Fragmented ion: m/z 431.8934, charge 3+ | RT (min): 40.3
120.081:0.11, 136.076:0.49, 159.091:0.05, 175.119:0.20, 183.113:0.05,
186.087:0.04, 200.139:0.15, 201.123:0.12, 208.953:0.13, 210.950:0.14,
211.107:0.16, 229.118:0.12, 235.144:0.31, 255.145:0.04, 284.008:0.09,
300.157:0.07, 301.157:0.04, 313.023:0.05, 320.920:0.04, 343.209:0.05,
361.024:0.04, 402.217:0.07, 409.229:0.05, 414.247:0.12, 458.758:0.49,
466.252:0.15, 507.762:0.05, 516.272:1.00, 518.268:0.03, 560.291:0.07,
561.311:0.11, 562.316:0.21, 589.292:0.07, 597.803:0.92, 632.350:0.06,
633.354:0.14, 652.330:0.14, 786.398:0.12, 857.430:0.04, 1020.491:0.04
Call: VYDISRWAQR
P(correct): 0.99
Modifications: none
Elemental formula: C58H88N18O16
Mass error: -3.2 ppm
Bond coverage: 6 of 9
Measured neutral mass: 1292.658 Da
Stretches of unproven order: S5-R6, W7-Q9
Interpreted peaks: 516.27 -> y8 2+ | 597.80 -> y9 2+ | 136.08 -> immonium Y | 458.76 -> y7 2+ | 235.14 -> a2 | 175.12 -> y1 | 201.12 -> IS internal | 229.12 -> DI internal | 786.40 -> y6-NH3 | 402.22 -> y6 2+ | 560.29 -> y4 | 589.29 -> y9-NH3 2+ | 159.09 -> immonium W | 183.11 -> IS-H2O internal | 507.76 -> y8-NH3 2+

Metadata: Sample origin: Homo sapiens. Enzyme: trypsin. Fragmentation was carried out by HCD.